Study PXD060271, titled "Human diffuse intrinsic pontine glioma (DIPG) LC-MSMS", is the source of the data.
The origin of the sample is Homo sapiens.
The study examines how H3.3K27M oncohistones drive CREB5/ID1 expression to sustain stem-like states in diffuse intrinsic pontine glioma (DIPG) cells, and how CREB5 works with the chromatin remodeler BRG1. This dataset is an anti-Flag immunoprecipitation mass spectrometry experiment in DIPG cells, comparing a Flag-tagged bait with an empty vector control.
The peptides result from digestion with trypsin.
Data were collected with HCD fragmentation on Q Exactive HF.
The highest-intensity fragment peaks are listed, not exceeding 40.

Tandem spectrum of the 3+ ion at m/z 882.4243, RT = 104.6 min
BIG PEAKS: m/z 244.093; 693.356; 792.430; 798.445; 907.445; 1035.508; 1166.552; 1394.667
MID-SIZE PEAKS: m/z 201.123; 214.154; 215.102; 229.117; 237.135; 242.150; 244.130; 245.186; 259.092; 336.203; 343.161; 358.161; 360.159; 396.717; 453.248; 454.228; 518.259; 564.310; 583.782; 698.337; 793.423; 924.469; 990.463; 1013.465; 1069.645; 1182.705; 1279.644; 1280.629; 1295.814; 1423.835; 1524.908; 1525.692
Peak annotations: 201.123 int(LD-CO), 215.102 int(VD), 229.117 int(LD), 237.135 b2, 244.093 int(DQ), 245.186 y2, 259.092 int(EE), 336.203 b3, 343.161 int(VDQ), 358.161 int(LDE), 360.159 int(MLD), 396.717 b7++, 454.228 b8++, 518.259 b9++, 564.310 b5, 583.782 b10++, 693.356 b6, 792.430 b7, 907.445 b8, 1013.465 b18-H2O++, 1035.508 b9, 1166.552 b10, 1279.644 b11, 1394.667 b12, 1525.692 b13
Assignment: HVVLDEVDQMLDMGFADQVEEIL - firm
Modifications: none; Calculated monoisotopic mass: 2644.2401 Da; Precursor error: +4.2 ppm; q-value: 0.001; Measured neutral mass: 2644.251 Da; Termini: one end was not made by the enzyme; Stretches of unproven order: H1-V2, L4-D5, G14-E21